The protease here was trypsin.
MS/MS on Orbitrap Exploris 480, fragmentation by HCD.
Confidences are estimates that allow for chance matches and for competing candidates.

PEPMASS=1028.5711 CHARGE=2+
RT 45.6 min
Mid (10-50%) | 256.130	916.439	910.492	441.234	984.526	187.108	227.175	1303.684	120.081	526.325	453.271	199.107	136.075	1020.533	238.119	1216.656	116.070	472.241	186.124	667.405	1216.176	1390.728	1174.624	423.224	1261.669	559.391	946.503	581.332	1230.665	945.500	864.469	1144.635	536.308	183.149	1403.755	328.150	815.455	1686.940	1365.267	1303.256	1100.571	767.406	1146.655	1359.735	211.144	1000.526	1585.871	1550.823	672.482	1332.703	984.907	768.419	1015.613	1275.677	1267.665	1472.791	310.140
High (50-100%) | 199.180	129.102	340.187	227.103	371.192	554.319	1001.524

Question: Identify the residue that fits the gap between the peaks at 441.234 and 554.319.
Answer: They sit 113.085 apart, and that matches leucine or isoleucine (L/I) (residue mass 113.084).

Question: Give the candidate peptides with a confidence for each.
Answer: LPETLLYDLDGKLITPSAP
Confidence: 0.90

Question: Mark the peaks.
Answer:
- y1, 116.070
- y2, 187.108
- y4, 371.192
- y5, 472.241
- b2, 211.144
- b3, 340.187
- b4, 441.234
- b5, 554.319
- b6, 667.405
- b8, 945.500
- y3-H2O, 256.130
- b4-H2O, 423.224
- b5-H2O, 536.308
- a2, 183.149
- a5, 526.325
- internal-PET-H2O, 310.140
- internal-PET, 328.150
- imm Y, 136.075
- b8 13C, 946.503

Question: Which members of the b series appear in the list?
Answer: b2, b3, b4, b5, b6 and b8.

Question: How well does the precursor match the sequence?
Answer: Calc. m/z 1028.5643, error +6.6 ppm.

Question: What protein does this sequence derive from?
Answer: Uncharacterized protein (Amuc_0851, B2UQE9), residues 89 to 107.

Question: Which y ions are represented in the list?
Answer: y1, y2, y4 and y5.